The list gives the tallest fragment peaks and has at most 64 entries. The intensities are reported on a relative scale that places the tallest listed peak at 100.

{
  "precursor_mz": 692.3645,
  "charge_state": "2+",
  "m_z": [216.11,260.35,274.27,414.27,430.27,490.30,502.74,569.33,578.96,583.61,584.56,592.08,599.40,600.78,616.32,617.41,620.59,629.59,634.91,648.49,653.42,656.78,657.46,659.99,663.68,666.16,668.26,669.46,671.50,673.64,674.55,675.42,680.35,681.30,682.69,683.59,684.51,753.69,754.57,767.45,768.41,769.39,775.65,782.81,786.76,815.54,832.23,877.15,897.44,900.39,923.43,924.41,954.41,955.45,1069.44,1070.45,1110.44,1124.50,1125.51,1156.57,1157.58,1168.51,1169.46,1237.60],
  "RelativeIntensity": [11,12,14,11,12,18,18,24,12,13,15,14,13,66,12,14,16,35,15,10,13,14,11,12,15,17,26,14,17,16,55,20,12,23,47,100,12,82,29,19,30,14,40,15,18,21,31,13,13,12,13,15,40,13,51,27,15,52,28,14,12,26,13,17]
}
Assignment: ARPEDVVNQDLK - 99%
Calculated monoisotopic mass: 1382.7154 Da
Precursor error: -0.7 ppm
Peak annotations: 260.35 y2, 569.33 b5, 578.96 y10++, 599.40 y5-H2O, 617.41 y5, 668.26 b6, 669.46 b6 M+1, 683.59 p-H2O++, 767.45 b7, 815.54 y7, 1124.50 b10, 1125.51 b10 M+1, 1156.57 y10, 1157.58 y10 M+1, 1237.60 b11

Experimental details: Sample species: Magallana gigas. The peptides result from digestion with trypsin. The fragment scans are low resolution (about ±0.5 m/z).